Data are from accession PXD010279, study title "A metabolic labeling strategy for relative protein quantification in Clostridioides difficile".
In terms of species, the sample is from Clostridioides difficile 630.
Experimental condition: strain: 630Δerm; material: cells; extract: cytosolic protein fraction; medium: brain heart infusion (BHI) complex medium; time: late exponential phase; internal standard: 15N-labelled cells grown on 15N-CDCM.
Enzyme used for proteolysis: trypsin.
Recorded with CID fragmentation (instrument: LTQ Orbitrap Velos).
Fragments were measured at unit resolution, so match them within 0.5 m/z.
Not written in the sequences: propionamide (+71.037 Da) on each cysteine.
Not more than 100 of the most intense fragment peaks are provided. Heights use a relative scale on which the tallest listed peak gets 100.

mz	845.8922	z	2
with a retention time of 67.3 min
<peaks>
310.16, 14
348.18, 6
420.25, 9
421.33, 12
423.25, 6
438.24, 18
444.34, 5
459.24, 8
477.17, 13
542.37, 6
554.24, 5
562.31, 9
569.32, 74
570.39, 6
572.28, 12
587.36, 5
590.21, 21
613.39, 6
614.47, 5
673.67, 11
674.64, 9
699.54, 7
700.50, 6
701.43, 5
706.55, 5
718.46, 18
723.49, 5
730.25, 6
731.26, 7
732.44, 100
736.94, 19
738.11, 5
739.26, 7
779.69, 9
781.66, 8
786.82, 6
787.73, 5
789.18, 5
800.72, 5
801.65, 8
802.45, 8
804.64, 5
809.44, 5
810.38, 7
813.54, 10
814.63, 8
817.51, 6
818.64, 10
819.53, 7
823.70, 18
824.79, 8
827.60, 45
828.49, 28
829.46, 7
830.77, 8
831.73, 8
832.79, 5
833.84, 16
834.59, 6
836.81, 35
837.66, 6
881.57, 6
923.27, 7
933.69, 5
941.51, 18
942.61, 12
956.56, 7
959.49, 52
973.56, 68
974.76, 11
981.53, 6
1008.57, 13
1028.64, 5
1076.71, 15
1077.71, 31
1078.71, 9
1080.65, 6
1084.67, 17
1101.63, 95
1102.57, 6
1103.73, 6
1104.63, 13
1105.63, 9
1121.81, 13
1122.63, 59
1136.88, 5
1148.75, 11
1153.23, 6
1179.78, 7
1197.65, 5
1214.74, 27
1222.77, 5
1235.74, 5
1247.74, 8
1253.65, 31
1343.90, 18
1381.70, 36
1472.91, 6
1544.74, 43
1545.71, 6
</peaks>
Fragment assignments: 310.16: y2; 438.24: y3; 569.32: y4; 732.44: y5; 973.56: y7; 1101.63: y8; 1214.74: y9; 1343.90: y10; 1472.91: y11; 736.94: y11(2+); 802.45: y12(2+); 348.18: b3; 477.17: b4; 590.21: b5; 718.46: b6; 959.49: b8; 1122.63: b9; 1253.65: b10; 1381.70: b11; 1544.74: b12; 420.25: y3-H2O; 421.33: y3-NH3; 956.56: y7-NH3; 1084.67: y8-NH3; 1197.65: y9-NH3; 459.24: b4-H2O; 572.28: b5-H2O; 941.51: b8-H2O; 1104.63: b9-H2O; 1235.74: b10-H2O; 562.31: a5; 836.81: precursor-H2O(2+); 570.39: y4 iso1; 942.61: b8-H2O iso1; 1102.57: y8 iso1; 1105.63: b9-H2O iso1; 1545.71: b12 iso1
Likeliest peptide: SMEEIQQLYMQYK - confident
Modifications: none
Formula: C74H115N17O24S2
Explained intensity: 63%
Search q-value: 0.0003
Order not shown by the fragments: Q7-L8